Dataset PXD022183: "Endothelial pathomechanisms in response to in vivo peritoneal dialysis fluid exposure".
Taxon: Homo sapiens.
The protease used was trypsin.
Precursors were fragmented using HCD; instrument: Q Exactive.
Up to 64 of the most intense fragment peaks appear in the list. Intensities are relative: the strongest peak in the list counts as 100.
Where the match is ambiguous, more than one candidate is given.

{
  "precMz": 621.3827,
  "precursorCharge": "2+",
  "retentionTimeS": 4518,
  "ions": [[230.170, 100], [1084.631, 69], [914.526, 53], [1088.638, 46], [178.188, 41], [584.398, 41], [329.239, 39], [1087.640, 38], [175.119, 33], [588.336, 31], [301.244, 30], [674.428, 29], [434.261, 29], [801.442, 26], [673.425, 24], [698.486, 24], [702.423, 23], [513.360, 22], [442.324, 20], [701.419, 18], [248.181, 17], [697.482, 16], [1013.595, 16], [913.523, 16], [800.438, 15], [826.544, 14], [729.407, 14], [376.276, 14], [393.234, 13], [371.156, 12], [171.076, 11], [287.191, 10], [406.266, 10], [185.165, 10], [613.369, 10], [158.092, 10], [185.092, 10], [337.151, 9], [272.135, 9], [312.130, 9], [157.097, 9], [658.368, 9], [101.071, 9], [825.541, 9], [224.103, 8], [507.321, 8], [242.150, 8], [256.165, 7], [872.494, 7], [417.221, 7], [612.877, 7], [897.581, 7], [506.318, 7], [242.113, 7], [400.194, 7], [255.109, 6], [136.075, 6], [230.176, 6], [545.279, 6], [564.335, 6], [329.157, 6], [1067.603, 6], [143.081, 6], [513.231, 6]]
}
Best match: (tmt)-VLAALQAGNR
Posterior probability: 99%
Chemical formula: C51[13C]4H97N16[15N]O15; Backbone bonds with an ion: 7 of 9; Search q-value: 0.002; Protein: Talin-1 (TLN1, Q9Y490); Residues: 1964-1973; Measured neutral mass: 1240.751 Da
Interpreted peaks: 230.170 tag ion | 584.398 b4+ | 329.239 b1+ | 175.119 y1+ | 301.244 a1+ | 513.360 b3+ | 442.324 b2+ | 697.482 b5+ | 913.523 y9+ | 800.438 y8+ | 729.407 y7+ | 158.092 y1-NH3+ | 272.135 y2-NH3+ | 658.368 y6+ | 101.071 imm(Q) | 825.541 b6+ | 256.165 LAA internal | 417.221 y4+ | 400.194 y4-NH3+ | 545.279 y5+ | 329.157 y3-NH3+